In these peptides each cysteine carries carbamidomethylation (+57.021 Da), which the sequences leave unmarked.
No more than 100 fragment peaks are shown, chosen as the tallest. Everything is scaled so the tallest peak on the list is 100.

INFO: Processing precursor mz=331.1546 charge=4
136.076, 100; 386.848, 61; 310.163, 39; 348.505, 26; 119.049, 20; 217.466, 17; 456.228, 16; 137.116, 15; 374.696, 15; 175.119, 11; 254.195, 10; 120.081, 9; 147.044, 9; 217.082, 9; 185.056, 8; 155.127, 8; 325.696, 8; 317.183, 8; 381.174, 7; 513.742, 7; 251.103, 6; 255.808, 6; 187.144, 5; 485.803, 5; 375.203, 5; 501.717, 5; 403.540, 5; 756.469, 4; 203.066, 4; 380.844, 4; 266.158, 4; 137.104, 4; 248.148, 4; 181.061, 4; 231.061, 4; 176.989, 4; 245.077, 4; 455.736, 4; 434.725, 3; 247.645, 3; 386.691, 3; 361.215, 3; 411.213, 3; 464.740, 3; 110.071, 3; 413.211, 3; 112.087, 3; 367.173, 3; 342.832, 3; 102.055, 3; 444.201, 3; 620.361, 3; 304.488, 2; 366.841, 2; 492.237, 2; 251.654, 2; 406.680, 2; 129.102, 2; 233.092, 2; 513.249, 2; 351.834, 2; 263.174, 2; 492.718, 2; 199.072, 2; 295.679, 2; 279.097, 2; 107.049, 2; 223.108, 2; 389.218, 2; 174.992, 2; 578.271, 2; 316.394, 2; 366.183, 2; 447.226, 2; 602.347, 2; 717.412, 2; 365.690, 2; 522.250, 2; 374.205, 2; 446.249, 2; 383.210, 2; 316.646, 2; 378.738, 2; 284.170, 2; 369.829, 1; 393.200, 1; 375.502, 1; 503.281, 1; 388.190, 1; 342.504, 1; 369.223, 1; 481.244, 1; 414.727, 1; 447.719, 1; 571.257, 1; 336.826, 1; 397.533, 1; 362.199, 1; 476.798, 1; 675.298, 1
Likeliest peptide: YDDYDRYRR
Reliability: 99%
Next best: none close
Molecular formula: C57H80N18O19; Theoretical neutral mass: 1320.5847 Da; Bond coverage: 7 of 8; Source protein: Serine/arginine-rich splicing factor 10 (SRSF10, O75494); Protein's organism: Homo sapiens; Neutral mass: 1320.589 Da
Interpreted peaks: y1 = 175.12; y3^2+ = 247.65; y4^2+ = 325.70; y4^3+ = 217.47; y5^2+ = 383.21; y5^3+ = 255.81; y6^2+ = 464.74; y6^3+ = 310.16; y7^2+ = 522.25; y7^3+ = 348.51; y8^3+ = 386.85; b2 = 279.10; y4-17^2+ = 317.18; y5-18^2+ = 374.21; y5-17^2+ = 374.70; y6-18^2+ = 455.74; y6-17^2+ = 456.23; y7-18^2+ = 513.25; y7-17^2+ = 513.74; y8-17^2+ = 571.26; a2 = 251.10; int DD-28 = 203.07; int DD = 231.06; R-17 immonium = 112.09; Y immonium = 136.08

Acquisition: Organism: Homo sapiens. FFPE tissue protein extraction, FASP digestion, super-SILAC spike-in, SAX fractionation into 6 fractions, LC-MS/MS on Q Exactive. Protease used: trypsin. These are HCD spectra.